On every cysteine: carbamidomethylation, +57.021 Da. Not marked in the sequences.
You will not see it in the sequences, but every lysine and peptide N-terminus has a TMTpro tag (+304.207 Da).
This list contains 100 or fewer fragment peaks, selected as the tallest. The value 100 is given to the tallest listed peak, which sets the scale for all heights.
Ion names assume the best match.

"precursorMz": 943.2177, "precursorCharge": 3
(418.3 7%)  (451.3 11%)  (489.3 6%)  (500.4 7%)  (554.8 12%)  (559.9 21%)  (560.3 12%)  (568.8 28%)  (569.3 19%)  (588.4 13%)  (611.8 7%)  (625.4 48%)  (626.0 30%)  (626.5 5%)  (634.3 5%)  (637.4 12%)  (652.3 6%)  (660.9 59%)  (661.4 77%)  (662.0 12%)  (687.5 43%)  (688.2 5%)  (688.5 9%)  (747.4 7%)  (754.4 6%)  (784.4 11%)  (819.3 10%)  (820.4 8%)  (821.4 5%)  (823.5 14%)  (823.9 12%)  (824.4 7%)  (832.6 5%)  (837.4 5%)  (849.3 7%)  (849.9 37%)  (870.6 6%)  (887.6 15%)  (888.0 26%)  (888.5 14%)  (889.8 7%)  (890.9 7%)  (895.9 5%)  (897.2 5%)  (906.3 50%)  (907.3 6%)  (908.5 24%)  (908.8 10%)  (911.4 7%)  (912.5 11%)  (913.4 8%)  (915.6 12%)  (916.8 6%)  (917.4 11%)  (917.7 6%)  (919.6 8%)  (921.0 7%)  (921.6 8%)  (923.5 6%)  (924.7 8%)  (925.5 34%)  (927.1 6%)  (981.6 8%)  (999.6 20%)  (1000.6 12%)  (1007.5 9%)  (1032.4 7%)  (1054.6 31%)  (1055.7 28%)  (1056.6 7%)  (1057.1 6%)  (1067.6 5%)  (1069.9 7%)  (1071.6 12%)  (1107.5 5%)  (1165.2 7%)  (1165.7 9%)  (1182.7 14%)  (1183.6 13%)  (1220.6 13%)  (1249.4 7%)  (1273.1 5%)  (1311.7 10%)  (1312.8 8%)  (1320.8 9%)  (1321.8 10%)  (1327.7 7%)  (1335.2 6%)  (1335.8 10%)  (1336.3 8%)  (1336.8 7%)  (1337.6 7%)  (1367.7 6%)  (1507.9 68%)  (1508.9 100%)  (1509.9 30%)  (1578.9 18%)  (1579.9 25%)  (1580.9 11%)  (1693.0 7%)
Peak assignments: b1 = 418.3; b2 = 489.3; y4 = 500.4; b9++ = 568.8; b3 = 588.4; b10++ = 625.4; b11++ = 660.9; b4 = 687.5; y14++ = 754.4; b5 = 784.4; b14++ = 823.9; b15++ = 888.0; b7 = 912.5; b7 iso1 = 913.4; b16-H2O++ = 927.1; b8-H2O = 981.6; b8 = 999.6; b8 iso1 = 1000.6; b18++ = 1007.5; y10 = 1054.6; y11-NH3 = 1165.7; y11 = 1182.7; y11 iso1 = 1183.6; y12 = 1311.7; y12 iso1 = 1312.8; b11 = 1320.8; y14 = 1507.9; y15 = 1578.9
Sequence: LAVVPGASHLAPVEQPAAVTDLLVR
ID confidence: 99%
Precursor mass error: +0.7 ppm
Bond coverage: 15 of 24
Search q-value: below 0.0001
Protein match: Decarboxylase (KY5_6653, A0A291QIY7)
Residues: 224-248
Species: Streptomyces formicae
Precursor neutral mass: 2826.631 Da

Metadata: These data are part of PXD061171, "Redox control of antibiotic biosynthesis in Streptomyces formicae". The sample under study is from Streptomyces formicae. Recorded for this sample: material: whole-cell biomass; medium: SFM agar; time: 5 days growth. The digestion used trypsin. Note that the data were acquired on Orbitrap Eclipse with CID fragmentation. Expect fragment mass errors of up to 0.5 m/z.